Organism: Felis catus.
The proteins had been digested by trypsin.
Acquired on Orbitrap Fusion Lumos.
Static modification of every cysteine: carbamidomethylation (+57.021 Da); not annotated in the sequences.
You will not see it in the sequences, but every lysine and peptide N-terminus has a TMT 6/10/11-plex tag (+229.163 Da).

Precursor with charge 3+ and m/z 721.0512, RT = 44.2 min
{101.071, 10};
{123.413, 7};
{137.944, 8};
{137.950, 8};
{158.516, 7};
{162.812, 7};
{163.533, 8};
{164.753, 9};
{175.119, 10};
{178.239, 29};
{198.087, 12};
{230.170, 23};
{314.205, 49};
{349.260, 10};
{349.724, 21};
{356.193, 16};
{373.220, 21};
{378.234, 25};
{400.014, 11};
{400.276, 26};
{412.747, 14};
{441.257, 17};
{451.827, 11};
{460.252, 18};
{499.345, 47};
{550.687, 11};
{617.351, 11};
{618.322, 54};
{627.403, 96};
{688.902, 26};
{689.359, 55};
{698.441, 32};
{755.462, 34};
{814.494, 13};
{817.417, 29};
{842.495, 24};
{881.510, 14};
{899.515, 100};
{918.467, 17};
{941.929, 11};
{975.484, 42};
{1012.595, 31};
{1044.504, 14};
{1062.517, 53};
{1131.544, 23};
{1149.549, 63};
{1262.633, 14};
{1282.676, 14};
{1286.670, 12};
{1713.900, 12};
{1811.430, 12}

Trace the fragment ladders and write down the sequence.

The precursor's neutral mass is 2160.132 Da, given m/z 721.0512 and charge 3+.

y series, C-terminal residue first, counted from water plus a proton (19.018):
y1 175.119: +156.101 = R
y3 373.220: +198.101 = a gap (could be P + T, in either order)
y4 460.252: +87.032 = S
y6 618.322: +158.070 = a gap (could be A + S, or G + T, in either order)
y7 689.359: +71.037 = A
y8 817.417: +128.058 = Q
y9 918.467: +101.050 = T
y10 975.484: +57.017 = G
y11 1062.517: +87.033 = S
y12 1149.549: +87.032 = S
y13 1262.633: +113.084 = L/I
Difference between MH+ and the last y ion: 898.51 = an unresolved gap

b ions in order from the N-terminus, measured from a proton (1.007):
b2 400.276: +399.269 = a gap (could be A + V, or G + L/I, after taking off the terminal +229.16, in either order)
b3 499.345: +99.069 = V
b4 627.403: +128.058 = Q
b5 698.441: +71.038 = A
b6 755.462: +57.021 = G
b7 842.495: +87.033 = S
b8 899.515: +57.020 = G
b9 1012.595: +113.080 = L/I

These singly charged ions give only part of the sequence: <gap 399.269>VQAGSGLSSGTQA<gap 158.070>S<gap 198.101>R. Any L could be I.

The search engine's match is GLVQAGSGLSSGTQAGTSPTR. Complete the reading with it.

Gap 399.269 -> [+229.1629]-GL (399.268)
Gap 158.070 -> GT (158.069)
Gap 198.101 -> PT (198.100)
Total: 2160.134 Da calculated, 2160.132 Da from the precursor.

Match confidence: 99%
Assignments:
101.071  Imm-Q
175.119  y(1)
230.170  tag ion
356.193  y(3)-NH3
373.220  y(3)
400.276  b(2)
460.252  y(4)
499.345  b(3)
618.322  y(6)
627.403  b(4)
689.359  y(7)
698.441  b(5)
755.462  b(6)
814.494  a(7)
817.417  y(8)
842.495  b(7)
881.510  b(8)-H2O
899.515  b(8)
918.467  y(9)
975.484  y(10)
1012.595  b(9)
1044.504  y(11)-H2O
1062.517  y(11)
1131.544  y(12)-H2O
1149.549  y(12)
1262.633  y(13)